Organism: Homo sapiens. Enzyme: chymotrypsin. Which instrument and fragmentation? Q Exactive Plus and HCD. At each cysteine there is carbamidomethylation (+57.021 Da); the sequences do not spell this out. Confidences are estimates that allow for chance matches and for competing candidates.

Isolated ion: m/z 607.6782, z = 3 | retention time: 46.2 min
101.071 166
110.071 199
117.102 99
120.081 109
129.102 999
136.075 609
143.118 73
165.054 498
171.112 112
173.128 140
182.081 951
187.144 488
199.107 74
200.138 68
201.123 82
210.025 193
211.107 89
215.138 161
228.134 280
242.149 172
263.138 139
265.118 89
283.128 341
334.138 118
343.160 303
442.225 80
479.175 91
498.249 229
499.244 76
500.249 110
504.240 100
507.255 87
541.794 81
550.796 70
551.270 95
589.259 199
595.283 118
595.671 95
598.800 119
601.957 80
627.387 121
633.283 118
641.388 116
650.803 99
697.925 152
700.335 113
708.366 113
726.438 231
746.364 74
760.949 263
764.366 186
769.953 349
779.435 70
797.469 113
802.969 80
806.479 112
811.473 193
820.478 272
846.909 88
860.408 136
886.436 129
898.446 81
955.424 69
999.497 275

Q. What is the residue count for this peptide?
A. 17 residues.

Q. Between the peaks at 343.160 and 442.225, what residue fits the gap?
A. The distance between the peaks is 99.065, which fits the residue mass of valine (V), 99.068.

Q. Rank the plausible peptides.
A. VQDVKTGKVRAVIGSTY, probability 99%

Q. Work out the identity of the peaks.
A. 182.08 is y1 | 283.13 is y2 | 228.13 is b2 | 343.16 is b3 | 442.23 is b4 | 641.39 is b12²⁺ | 697.93 is b13²⁺ | 726.44 is b14²⁺ | 769.95 is b15²⁺ | 820.48 is b16²⁺ | 265.12 is y2-H2O | 211.11 is b2-NH3 | 760.95 is b15-H2O²⁺ | 811.47 is b16-H2O²⁺ | 200.14 is a2 | 101.07 is immonium Q | 136.08 is immonium Y

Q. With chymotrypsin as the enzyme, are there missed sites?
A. The peptide contains none.

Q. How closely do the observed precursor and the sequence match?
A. The deviation from the calculated m/z of 607.6791 is -1.6 ppm.

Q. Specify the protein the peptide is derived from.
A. Major vault protein (MVP, Q14764), residues 390 to 406.

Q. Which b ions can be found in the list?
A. b2, b3, b4, b12, b13, b14, b15 and b16.